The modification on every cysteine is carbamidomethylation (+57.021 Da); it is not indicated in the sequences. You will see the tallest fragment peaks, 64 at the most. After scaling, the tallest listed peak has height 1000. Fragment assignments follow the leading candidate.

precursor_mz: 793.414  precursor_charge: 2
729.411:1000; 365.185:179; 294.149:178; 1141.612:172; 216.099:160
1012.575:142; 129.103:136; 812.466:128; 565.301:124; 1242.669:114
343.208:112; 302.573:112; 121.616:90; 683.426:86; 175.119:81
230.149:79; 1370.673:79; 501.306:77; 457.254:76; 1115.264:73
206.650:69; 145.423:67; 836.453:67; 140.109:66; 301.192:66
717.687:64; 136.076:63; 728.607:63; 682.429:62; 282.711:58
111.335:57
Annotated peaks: 175.119: y1 +R, 343.208: y3 +PA, 457.254: y4 +N, 683.426: y6 +LL, 812.466: y7 +E, 1012.575: y9 +TV, 1141.612: y10 +E, 1242.669: y11 +T, 216.099: b2 +SQ
Candidate peptides:
- SQQTETVELLNPAR (confidence 0.99)
Theoretical neutral mass: 1584.8107 Da
Bond coverage: 9 of 13
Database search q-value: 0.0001
Protein match: Hsp90 chaperone protein kinase-targeting subunit (ASPBRDRAFT_127201, A0A1L9UGQ1)
Residues: 201-214
Organism: Aspergillus brasiliensis
Neutral mass: 1584.813 Da
Stretches of unproven order: S1-Q2, T6-V7, P12-A13

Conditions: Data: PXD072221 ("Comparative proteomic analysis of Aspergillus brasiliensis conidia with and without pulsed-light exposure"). The sample was sourced from Aspergillus brasiliensis CBS 101740. Experimental condition: strain: CBS 101740; material: conidia; treatment: pulsed light; dose: 1.24 J/cm2. Digestion was done with trypsin. The instrument in this experiment was Q Exactive HF.